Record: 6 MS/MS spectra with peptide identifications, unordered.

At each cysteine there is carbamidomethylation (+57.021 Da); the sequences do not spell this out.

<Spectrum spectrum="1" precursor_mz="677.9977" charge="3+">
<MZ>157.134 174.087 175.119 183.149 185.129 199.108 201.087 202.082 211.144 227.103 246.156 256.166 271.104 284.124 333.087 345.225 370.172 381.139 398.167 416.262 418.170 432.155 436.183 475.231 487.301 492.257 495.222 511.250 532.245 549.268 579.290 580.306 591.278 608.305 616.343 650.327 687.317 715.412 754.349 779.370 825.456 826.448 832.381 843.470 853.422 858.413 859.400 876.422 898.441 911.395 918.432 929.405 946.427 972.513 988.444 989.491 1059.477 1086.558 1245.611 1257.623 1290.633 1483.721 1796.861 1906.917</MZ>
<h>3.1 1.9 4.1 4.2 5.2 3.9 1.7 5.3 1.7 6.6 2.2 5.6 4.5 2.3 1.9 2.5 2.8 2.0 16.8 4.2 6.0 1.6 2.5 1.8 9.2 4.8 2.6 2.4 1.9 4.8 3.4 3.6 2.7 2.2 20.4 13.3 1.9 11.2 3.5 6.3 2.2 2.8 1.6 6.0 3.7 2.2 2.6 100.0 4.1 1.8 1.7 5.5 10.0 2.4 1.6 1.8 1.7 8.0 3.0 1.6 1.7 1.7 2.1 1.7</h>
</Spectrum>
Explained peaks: 876.422 y8, 398.167 internal PEGN, 650.327 y6, 946.427 b9, 1086.558 y10, 227.103 internal PE, 779.370 y7, 418.170 b4-H2O, 929.405 b9-NH3, 202.082 b2, 492.257 y4, 549.268 b5, 271.104 b3-H2O, 183.149 internal LP-CO, 175.119 y1, 199.108 internal PE-CO, 579.290 y5, 859.400 y8-NH3, 495.222 internal PEGNP, 436.183 b4, 284.124 internal PEG, 858.413 y8-H2O, 608.305 internal PEGNPL, 174.087 a2, 532.245 b5-NH3, 475.231 y4-NH3, 1483.721 y14, 201.087 internal EA, 211.144 internal LP, 918.432 a9, 1257.623 y12, 832.381 b8
Putative IDs:
1. NSSFLPEGNPLPEASPYGR, probability 99%
Chemical formula: C90H134N24O30
Cleavages seen: 12 of 18
Species: Streptomyces rimosus
Measured neutral mass: 2030.971 Da

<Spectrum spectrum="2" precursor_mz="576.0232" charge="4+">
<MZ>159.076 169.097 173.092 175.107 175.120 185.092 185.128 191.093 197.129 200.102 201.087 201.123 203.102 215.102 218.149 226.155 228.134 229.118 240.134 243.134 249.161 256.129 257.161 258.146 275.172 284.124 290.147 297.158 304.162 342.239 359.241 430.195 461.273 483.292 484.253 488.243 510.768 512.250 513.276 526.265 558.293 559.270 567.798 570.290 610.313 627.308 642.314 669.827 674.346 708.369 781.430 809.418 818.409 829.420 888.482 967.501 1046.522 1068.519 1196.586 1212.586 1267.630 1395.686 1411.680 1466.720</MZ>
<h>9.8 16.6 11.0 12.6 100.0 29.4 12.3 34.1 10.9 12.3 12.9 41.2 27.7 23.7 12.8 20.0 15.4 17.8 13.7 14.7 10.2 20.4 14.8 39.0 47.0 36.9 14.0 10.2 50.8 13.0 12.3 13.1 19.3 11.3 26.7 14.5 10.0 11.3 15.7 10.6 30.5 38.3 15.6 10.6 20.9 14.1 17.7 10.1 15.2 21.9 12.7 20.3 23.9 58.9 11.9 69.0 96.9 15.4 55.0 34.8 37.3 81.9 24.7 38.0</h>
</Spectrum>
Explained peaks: 175.120 y1, 1395.686 y14, 1196.586 y11, 304.162 y2, 1466.720 y15, 1267.630 y12, 185.092 b2-H2O, 203.102 b2, 256.129 b3-H2O, 1068.519 y9, 627.308 y5, 175.107 a2, 200.102 internal AAG, 512.250 b7-H2O, 570.290 y10 2+, 297.158 internal AGAP, 669.827 y13 2+
Putative IDs:
1. TTAAGAGM[+15.9949]GTAGAAGAPGMRPPEER, probability 90%
Chemical formula: C92H153N31O34S2
Cleavages seen: 11 of 24
Species: Streptomyces rimosus
Measured neutral mass: 2300.064 Da

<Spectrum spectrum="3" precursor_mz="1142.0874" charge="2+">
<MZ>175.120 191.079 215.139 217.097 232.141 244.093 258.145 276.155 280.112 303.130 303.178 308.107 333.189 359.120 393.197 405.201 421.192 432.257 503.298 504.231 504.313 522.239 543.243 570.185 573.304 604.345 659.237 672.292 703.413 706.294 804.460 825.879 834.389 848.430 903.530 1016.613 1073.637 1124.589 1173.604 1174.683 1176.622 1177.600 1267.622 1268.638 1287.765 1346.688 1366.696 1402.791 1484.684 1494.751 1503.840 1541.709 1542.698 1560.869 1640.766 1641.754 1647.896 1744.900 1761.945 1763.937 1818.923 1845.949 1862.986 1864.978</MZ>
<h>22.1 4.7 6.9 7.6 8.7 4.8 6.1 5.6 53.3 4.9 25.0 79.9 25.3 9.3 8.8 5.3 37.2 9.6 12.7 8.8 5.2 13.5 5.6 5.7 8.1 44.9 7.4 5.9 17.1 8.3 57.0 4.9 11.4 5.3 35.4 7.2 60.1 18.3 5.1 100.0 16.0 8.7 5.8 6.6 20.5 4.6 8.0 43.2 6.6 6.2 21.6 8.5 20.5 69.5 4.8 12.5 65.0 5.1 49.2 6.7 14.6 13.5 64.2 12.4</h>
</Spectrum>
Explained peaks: 1174.683 y12, 308.107 b2, 1560.869 y16, 1647.896 y17, 1862.986 y19, 1073.637 y11, 804.460 y8, 280.112 a2, 1761.945 y18, 604.345 y6, 1402.791 y14, 421.192 b3, 903.530 y9, 333.189 y3, 175.120 y1, 1503.840 y15, 1287.765 y13, 703.413 y7, 522.239 b4, 1845.949 y19-NH3, 503.298 y5, 432.257 y4, 504.231 b4-H2O, 393.197 a3, 232.141 y2, 706.294 b6-NH3, 1016.613 y10, 215.139 internal IT, 258.145 internal VTG, 1744.900 y18-NH3, 303.130 internal TNS
Putative IDs:
1. CFITNSGTDITGLVTVTAVTGR, probability 99%
Chemical formula: C97H163N27O34S
Cleavages seen: 20 of 21
Species: Streptomyces rimosus
Measured neutral mass: 2282.160 Da

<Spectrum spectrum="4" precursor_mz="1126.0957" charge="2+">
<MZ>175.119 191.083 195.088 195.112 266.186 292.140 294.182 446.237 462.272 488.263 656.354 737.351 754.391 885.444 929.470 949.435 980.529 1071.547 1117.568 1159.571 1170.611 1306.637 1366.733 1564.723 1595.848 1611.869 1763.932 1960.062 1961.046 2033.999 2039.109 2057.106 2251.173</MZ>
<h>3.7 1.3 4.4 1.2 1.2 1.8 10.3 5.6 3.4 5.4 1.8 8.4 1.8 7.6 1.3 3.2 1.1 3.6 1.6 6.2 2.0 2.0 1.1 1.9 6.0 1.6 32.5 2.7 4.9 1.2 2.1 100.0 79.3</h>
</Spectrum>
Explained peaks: 2057.106 y22, 1763.932 y19, 294.182 internal PPV, 885.444 y9, 1595.848 y17, 446.237 y4, 488.263 b5, 195.088 b2, 175.119 y1, 1071.547 y11, 462.272 internal PPVPA, 1960.062 y21, 2039.109 y22-H2O, 1170.611 y12, 656.354 b7, 292.140 b3, 195.112 internal PP, 980.529 y21 2+
Putative IDs:
1. GHPPVPAPGSAIVSVPGLGDAAER, probability 90%
Chemical formula: C99H159N29O31
Cleavages seen: 9 of 23
Species: Streptomyces rimosus
Measured neutral mass: 2250.177 Da

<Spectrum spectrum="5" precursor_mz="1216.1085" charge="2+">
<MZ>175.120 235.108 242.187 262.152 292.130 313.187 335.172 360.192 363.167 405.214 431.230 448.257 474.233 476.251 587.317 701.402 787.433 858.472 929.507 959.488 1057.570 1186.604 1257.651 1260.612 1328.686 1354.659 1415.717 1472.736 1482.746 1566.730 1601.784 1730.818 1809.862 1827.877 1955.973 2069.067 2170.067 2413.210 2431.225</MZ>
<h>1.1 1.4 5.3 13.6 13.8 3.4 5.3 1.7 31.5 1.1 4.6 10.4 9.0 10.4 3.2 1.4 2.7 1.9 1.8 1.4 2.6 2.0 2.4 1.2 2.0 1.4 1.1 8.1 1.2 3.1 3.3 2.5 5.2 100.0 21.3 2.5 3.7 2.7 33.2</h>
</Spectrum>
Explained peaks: 1827.877 y18, 2431.225 precursor, 363.167 b4, 1955.973 y19, 292.130 b3, 262.152 y2, 448.257 a5, 476.251 b5, 474.233 y4, 1472.736 y15, 242.187 internal LK, 335.172 a4, 1809.862 y18-H2O, 2170.067 b22, 1601.784 y16, 587.317 y5, 787.433 y7, 1057.570 y10, 1730.818 y17, 2069.067 y20, 1257.651 y12, 1186.604 y11, 1328.686 y13, 858.472 y8, 929.507 y9, 959.488 b9, 235.108 internal AY, 701.402 b7, 175.120 y1, 1415.717 y14
Putative IDs:
1. GAYALKPEEGSAAEQAASLLPDSR, probability 99%
Chemical formula: C104H167N29O38
Cleavages seen: 19 of 23
Species: Streptomyces rimosus
Measured neutral mass: 2430.202 Da

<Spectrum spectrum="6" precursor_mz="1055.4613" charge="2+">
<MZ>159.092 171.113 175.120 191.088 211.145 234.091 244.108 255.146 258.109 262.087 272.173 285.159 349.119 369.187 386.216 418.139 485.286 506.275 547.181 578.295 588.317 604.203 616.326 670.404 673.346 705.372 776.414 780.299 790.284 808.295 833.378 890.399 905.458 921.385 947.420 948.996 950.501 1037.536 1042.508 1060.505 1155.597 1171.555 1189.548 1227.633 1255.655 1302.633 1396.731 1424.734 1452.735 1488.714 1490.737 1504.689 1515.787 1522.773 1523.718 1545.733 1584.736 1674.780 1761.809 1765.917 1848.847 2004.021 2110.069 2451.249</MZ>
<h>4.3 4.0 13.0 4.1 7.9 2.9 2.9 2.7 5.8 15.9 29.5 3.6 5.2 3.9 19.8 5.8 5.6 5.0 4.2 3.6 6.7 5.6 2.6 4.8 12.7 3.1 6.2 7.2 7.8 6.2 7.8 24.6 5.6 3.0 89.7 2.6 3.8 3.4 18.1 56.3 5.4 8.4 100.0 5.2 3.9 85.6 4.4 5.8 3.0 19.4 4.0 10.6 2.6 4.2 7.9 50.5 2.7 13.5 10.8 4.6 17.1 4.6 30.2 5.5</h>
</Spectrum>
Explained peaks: 1189.548 y11, 947.420 y9, 1302.633 y12, 1060.505 y10, 1545.733 y14, 272.173 y2, 890.399 y8, 386.216 y3, 1488.714 y13, 1848.847 y17, 262.087 b2, 1674.780 y15, 175.120 y1, 673.346 y6, 1761.809 y16, 833.378 y7, 790.284 b7-H2O, 780.299 a7, 808.295 b7, 418.139 b4-H2O, 485.286 y4, 604.203 b6-H2O, 349.119 b3, 159.092 imm. W, 547.181 b5-H2O, 171.113 internal LG, 369.187 y3-NH3, 921.385 b8, 244.108 internal GW, 234.091 a2, 255.146 y2-NH3, 616.326 y5
Putative IDs:
1. TCSSEGWIELGGCGMVNPR, probability 99%
Chemical formula: C86H136N26O30S3
Cleavages seen: 17 of 18
Species: Streptomyces rimosus
Measured neutral mass: 2108.908 Da

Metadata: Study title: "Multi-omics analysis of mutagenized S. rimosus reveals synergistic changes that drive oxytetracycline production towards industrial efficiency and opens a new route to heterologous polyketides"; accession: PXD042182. The sample was sourced from Streptomyces rimosus subsp. rimosus. Digestion of the proteins employed trypsin. The instrument in this experiment was Q Exactive HF. Processing: isotope clusters collapsed and converted to charge 1; other peaks left as measured.